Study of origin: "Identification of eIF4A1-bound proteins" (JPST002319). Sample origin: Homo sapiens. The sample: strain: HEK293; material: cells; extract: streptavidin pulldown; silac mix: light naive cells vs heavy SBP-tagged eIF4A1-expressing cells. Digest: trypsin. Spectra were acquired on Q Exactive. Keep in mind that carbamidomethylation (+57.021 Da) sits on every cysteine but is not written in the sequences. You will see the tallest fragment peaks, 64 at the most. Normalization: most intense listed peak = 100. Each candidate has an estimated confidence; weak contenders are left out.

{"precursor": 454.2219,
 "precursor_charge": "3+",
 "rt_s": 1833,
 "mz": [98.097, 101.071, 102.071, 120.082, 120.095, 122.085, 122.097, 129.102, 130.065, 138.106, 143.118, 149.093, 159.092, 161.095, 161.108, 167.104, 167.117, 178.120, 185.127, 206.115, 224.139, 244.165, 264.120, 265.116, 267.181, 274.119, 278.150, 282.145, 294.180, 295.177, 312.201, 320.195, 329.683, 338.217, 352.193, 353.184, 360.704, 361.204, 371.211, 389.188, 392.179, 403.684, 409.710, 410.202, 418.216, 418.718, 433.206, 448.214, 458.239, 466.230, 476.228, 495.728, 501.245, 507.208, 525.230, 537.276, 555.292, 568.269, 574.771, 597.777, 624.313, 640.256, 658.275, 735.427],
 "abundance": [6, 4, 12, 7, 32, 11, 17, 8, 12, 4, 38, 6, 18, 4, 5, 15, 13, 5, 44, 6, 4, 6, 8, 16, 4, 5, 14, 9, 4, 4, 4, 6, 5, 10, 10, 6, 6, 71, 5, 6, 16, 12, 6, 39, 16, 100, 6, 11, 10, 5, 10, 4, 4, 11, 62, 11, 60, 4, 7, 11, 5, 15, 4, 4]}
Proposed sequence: R(+10.01)GADDDR(+10.01)PSWR(+10.01) (99%)
Modified residues: a heavy SILAC label on R1, a heavy SILAC label on R7 and a heavy SILAC label on R11
Formula: C36[13C]18H83N9[15N]12O19
Precursor error: +1.2 ppm
Intensity explained: 61%
Backbone bonds with an ion: 10 of 10
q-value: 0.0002
Species: Homo sapiens
Identified fragments:
mz,ion
159.092,imm W
167.117,y1-H2O
185.127,y1
224.139,b2
267.181,a3
274.119,int(SW)
278.150,y4^2
282.145,int(DR(+10.01))
295.177,b3
361.204,y5^2
371.211,y2
403.684,b7^2
409.710,y6-H2O^2
410.202,b4
418.718,y6^2
448.214,precursor-H2O^3
458.239,y3
466.230,int(DR(+10.01)PS)
476.228,y7^2
495.728,b9^2
525.230,b5
537.276,y4-H2O
555.292,y4
597.777,y10^2
640.256,b6